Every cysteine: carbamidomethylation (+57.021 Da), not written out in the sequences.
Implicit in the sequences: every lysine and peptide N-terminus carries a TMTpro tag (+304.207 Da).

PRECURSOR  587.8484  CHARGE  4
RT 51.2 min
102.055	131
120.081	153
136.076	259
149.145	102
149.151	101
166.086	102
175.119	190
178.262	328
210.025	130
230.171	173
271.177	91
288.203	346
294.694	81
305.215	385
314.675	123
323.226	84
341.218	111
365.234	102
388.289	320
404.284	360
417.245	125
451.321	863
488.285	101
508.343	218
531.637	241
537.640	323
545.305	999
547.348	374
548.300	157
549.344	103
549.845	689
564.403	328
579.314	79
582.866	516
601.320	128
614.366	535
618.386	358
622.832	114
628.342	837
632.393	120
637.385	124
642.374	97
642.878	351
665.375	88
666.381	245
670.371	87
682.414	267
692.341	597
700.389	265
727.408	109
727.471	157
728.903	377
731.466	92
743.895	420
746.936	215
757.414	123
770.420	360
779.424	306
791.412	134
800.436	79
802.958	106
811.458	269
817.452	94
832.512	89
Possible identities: {"ENLKAAQEEYIK": "confident"}
Modified residues: only the fixed ones
Chemical formula: C87[13C]21H177N19[15N]6O31
Explained intensity: 32%
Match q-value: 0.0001
Observed mass: 2347.364 Da
Residues whose order the peaks leave open: E1-N2, L3-K4
Peak annotations:
451.321: y1
628.342: y8^2+
582.866: b5^2+
305.215: whole tag
547.348: b4^2+
618.386: b6^2+
564.403: y2
811.458: b9^2+
682.414: b7^2+
136.076: Y immonium
746.936: b8^2+
727.471: y3
548.300: b2
102.055: E immonium

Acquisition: Sample origin: Mus musculus. Sample details: material: heart. The enzyme used for digestion was trypsin. Measured on Orbitrap Fusion Lumos (HCD).